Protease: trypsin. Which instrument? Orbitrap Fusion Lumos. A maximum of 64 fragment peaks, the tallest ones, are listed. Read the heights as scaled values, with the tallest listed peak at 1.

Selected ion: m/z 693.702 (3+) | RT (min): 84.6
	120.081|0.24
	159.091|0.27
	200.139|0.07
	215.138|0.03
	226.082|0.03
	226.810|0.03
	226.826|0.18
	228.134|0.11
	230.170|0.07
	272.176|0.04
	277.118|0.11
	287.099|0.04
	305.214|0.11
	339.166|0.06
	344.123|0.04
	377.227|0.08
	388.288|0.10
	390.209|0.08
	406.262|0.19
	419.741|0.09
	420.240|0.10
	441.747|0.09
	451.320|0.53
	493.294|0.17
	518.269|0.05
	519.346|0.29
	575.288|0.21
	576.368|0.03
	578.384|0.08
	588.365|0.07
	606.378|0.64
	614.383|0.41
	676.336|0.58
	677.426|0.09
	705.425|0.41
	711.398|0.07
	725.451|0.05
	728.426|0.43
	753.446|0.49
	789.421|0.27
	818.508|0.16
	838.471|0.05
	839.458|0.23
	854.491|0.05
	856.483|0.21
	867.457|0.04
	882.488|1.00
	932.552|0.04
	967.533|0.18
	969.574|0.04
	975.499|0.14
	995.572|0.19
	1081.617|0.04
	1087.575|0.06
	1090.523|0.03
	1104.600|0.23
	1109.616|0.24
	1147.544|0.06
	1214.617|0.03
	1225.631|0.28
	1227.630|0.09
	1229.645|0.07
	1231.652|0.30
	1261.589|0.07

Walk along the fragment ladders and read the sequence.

Precursor m/z = 693.702, charge = 3+, neutral mass = 2078.084 Da.

Series: y; read from: C-terminus; start: water plus a proton (19.018):
y(n) 390.209: +371.191 = a stretch that the mass alone does not identify
y(n) 518.269: +128.060 = Q
y(n) 575.288: +57.019 = G
y(n) 676.336: +101.048 = T
y(n) 789.421: +113.085 = L/I
y(n) 975.499: +186.078 = W
y(n) 1090.523: +115.024 = D
y(n) 1147.544: +57.021 = G
y(n) 1261.589: +114.045 = N
Spacing between the final y ion and MH+: 817.50 = a stretch that the mass alone does not identify

For the b series, read from the N-terminus and start from a proton (1.007):
b1 406.262: +405.255 = T with the terminal +304.21
b2 519.346: +113.084 = L/I
b3 705.425: +186.079 = W
b4 818.508: +113.083 = L/I
b5 932.552: +114.044 = N
b7 1104.600: +172.048 = perhaps D + G (order unknown)

Partial sequence: (tmtpro)-TLWLNGDWLTGQ[371.191 Da]. Each L may be isoleucine.

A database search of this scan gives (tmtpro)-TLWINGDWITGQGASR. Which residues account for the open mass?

371.191 Da is GASR, whose residues add up to 371.192.
Calculated mass 2078.087 Da; observed 2078.084 Da.

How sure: 0.99
Peaks accounted for: 159.091 -> immonium W, 287.099 -> internal NGD, 305.214 -> intact tag, 390.209 -> y4, 406.262 -> b1, 518.269 -> y5, 519.346 -> b2, 575.288 -> y6, 676.336 -> y7, 677.426 -> a3, 705.425 -> b3, 789.421 -> y8, 818.508 -> b4, 932.552 -> b5, 975.499 -> y9, 1087.575 -> b7-17, 1090.523 -> y10, 1104.600 -> b7, 1147.544 -> y11, 1261.589 -> y12
Probably co-isolated: (tmtpro)-TSLFELNIQNYK(tmtpro) (3+), giving 451.320 -> y1, 493.294 -> b2, 606.378 -> b3, 614.383 -> y2, 728.426 -> y3, 753.446 -> b4, 856.483 -> y4, 882.488 -> b5, 969.574 -> y5, 995.572 -> b6, 1109.616 -> b7